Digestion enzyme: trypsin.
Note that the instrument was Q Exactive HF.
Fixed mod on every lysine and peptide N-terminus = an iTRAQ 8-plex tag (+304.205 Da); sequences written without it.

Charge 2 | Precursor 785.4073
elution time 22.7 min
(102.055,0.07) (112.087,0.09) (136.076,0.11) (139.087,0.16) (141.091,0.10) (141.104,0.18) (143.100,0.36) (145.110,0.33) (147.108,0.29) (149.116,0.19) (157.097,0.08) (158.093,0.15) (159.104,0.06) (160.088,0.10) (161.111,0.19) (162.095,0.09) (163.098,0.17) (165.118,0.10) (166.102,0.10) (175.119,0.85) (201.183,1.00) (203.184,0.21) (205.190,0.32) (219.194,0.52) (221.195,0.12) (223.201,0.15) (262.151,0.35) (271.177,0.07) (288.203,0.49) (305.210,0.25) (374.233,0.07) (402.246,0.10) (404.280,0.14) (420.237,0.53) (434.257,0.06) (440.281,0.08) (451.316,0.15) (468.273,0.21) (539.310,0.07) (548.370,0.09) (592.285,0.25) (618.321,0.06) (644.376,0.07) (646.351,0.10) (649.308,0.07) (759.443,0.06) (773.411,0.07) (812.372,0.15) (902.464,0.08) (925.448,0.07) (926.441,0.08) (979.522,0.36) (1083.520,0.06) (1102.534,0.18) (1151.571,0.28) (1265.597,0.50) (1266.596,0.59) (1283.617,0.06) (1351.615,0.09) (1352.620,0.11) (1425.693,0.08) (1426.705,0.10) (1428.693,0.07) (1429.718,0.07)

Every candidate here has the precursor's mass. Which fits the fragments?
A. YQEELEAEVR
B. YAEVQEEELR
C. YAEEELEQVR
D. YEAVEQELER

Candidate C. Ion matches (b and y): 3 for A, 6 for B, 9 for C and 4 for D.

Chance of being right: 0.99
Assignments: 102.055 imm(E) | 112.087 imm(R-NH3) | 136.076 imm(Y) | 158.093 y1-NH3+ | 175.119 y1+ | 305.210 whole tag | 402.246 y3+ | 440.281 a1+ | 468.273 b1+ | 539.310 b2+ | 644.376 y5+ | 773.411 y6+ | 902.464 y7+ | 926.441 b5+ | 1102.534 y9+